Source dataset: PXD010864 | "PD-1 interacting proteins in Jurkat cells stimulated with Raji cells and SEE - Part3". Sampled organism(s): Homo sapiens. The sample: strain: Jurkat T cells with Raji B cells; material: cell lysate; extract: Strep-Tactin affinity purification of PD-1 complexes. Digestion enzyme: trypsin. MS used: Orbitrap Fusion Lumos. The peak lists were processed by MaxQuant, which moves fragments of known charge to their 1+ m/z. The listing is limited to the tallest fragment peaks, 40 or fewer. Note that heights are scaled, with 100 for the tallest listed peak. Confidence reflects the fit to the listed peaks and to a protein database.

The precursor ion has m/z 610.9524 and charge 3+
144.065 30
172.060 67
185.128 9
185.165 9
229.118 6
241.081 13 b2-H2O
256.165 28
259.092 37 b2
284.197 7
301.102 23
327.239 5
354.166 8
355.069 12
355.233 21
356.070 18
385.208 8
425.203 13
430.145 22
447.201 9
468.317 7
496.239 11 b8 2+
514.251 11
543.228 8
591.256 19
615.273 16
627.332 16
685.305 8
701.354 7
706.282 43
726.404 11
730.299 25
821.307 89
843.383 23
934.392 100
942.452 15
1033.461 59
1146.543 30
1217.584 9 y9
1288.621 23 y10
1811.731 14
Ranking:
#1 EERQAYLTNEYMQR (prob. 0.90)
Modified residues: none | Molecular formula: C77H119N23O27S | Mass error: -0.7 ppm | Matched intensity: 10% | Cleavages seen: 4 of 13 | Protein: Polyadenylate-binding protein 3 (PABPC3, Q9H361) | Protein positions: 372-385 | Precursor neutral mass: 1829.835 Da